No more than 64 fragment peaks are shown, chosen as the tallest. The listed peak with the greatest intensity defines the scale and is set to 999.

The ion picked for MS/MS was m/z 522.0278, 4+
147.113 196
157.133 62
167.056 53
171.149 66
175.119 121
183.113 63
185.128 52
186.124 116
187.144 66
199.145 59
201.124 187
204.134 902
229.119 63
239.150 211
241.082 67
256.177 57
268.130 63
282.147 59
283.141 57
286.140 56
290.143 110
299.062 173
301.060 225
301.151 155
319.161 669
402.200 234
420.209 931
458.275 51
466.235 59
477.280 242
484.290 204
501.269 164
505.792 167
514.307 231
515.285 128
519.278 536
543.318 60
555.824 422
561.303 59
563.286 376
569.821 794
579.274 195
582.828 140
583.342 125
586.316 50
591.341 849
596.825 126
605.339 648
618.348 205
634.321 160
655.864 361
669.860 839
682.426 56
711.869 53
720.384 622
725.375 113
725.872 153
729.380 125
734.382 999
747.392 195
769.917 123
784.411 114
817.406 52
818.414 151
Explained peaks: [(147.11, "y1"), (204.13, "y2"), (319.16, "y3"), (420.21, "y4"), (519.28, "y5"), (618.35, "y6"), (747.39, "y7"), (256.18, "b2"), (484.29, "b4"), (682.43, "b6"), (477.28, "b8^2"), (505.79, "b9^2"), (569.82, "b10^2"), (605.34, "b11^2"), (669.86, "b12^2"), (734.38, "b13^2"), (186.12, "y2-H2O"), (301.15, "y3-H2O"), (402.20, "y4-H2O"), (501.27, "y5-H2O"), (729.38, "y7-H2O"), (239.15, "b2-NH3"), (561.30, "b10-NH3^2"), (596.83, "b11-NH3^2"), (725.38, "b13-H2O^2"), (725.87, "b13-NH3^2"), (171.15, "int(VV-CO)"), (183.11, "int(VT-H2O)"), (199.15, "int(VV)"), (201.12, "int(VT)"), (229.12, "int(VE)")]
Peptide candidates: {"VRVEVVRDGQAEEVVTN[Deamidated]GK": 0.99}
PTMs: deamidation on N17 | Precursor mass error: -2.0 ppm | Share of listed intensity explained: 63% | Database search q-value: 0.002 | Order not shown by the fragments: V1-R2, V3-E4, R7-D8

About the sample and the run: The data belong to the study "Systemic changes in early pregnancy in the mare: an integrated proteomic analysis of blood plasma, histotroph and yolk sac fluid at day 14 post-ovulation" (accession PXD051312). Biological source: Equus caballus. Protease for the digest: trypsin. The technique used to fragment the peptides was HCD.